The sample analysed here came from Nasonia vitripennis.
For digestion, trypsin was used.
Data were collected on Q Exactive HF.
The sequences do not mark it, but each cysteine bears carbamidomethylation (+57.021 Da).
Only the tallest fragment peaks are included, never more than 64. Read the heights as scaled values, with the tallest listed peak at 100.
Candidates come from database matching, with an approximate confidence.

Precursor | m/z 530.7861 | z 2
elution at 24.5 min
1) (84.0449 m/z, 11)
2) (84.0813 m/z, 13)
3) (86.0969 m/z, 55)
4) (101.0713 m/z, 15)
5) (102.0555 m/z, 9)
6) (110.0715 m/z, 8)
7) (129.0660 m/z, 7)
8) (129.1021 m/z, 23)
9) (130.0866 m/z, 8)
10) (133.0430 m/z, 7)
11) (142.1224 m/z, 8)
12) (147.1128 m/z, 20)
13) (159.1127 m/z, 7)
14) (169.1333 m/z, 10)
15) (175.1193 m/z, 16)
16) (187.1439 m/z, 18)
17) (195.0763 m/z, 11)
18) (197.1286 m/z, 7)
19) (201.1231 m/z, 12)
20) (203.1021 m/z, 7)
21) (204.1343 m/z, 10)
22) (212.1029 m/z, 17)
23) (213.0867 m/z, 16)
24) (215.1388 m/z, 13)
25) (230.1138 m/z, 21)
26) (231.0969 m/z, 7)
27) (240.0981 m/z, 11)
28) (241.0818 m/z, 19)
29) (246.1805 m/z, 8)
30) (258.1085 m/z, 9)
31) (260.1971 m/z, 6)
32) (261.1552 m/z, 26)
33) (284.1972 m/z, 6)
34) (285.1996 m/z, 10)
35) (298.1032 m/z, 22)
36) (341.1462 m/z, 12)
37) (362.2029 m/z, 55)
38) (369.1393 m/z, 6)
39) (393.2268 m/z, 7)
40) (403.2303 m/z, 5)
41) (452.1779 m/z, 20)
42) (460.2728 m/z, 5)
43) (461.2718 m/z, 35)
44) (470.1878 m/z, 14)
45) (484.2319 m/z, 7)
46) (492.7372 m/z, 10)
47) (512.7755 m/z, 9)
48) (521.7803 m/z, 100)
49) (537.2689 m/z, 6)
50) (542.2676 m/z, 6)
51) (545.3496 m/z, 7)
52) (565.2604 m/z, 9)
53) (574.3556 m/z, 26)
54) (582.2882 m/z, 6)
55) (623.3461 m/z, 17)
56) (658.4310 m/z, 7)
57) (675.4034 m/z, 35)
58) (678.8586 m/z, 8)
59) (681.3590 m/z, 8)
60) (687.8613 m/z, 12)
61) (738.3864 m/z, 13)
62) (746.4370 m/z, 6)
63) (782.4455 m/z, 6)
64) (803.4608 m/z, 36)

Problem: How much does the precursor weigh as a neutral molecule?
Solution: 1059.558 Da, the result of (m/z minus 1.00728) times 2.

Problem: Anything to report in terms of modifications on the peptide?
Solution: No reportable modification.

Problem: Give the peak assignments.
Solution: y1 147.1128, y2 204.1343, y3 261.1552, y4 362.2029, y5 461.2718, y6 574.3556, y7 675.4034, y8 746.4370, y9 803.4608, b2 258.1085, y1-H2O 129.1021, y1-NH3 130.0866, y9-H2O++ 393.2268, b2-H2O 240.0981, b2-NH3 241.0818, b3-NH3 298.1032, b4-NH3 369.1393, b5-NH3 470.1878, b6-H2O 582.2882, b7-H2O 681.3590, a1 101.0713, a2 230.1138, p-H2O++ 521.7803, internal GA 129.0660, internal TL-CO 187.1439, internal TL-H2O 197.1286, internal VT 201.1231, internal TL 215.1388, imm. E-H2O 84.0449, imm. K-NH3 84.0813, imm. L/I 86.0969, imm. E 102.0555

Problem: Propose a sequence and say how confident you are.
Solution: QEGATLVTGGK
Assignment confidence: very strong

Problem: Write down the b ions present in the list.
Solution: b2.

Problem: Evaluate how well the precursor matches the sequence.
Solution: m/z calculated: 530.7853. Resulting error: +1.5 ppm.

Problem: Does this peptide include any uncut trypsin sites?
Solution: No, none.